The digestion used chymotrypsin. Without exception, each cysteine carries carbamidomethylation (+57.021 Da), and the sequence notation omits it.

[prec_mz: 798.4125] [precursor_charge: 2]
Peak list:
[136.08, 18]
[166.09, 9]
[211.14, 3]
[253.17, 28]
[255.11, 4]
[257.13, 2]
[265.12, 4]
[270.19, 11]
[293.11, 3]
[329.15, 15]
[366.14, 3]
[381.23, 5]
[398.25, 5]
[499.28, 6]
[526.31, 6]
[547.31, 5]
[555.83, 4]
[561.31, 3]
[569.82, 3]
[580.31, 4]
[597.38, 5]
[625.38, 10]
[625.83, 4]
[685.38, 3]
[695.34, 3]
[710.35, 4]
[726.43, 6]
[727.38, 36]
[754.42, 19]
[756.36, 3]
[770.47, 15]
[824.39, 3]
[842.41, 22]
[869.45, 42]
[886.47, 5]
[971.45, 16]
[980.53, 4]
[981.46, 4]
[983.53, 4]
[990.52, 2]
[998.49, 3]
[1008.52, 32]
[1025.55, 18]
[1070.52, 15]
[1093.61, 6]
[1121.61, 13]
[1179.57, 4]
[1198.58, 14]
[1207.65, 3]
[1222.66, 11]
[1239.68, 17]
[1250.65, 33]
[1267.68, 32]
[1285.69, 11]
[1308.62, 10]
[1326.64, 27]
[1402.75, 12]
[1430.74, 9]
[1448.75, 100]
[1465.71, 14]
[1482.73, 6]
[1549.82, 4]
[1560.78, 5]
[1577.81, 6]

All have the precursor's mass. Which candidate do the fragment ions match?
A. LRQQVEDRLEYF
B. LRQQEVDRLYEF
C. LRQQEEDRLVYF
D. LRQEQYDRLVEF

Chosen: A (LRQQVEDRLEYF). Matched b and y fragment ions: 19 for A, 15 for B, 11 for C and 7 for D.

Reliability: very high
What each peak is: 869.45 = b(7), 727.38 = y(5), 1250.65 = b(10)-NH3, 1267.68 = b(10), 1008.52 = b(8)-NH3, 253.17 = b(2)-NH3, 1326.64 = y(10), 842.41 = y(6), 754.42 = b(6), 136.08 = imm(Y), 1025.55 = b(8), 1239.68 = a(10), 971.45 = y(7), 1070.52 = y(8), 329.15 = y(2), 1465.71 = y(11)-NH3, 1198.58 = y(9), 1121.61 = b(9)-NH3, 1402.75 = a(11), 270.19 = b(2), 1308.62 = y(10)-H2O, 625.38 = b(5), 1430.74 = b(11), 166.09 = y(1), 726.43 = a(6), 1482.73 = y(11), 526.31 = b(4), 597.38 = a(5), 398.25 = b(3), 381.23 = b(3)-NH3, 625.83 = b(10)-NH3^2, 265.12 = EY-CO internal, 710.35 = y(5)-NH3, 561.31 = b(9)-NH3^2, 569.82 = b(9)^2, 293.11 = EY internal, 824.39 = y(6)-H2O, 257.13 = QQ internal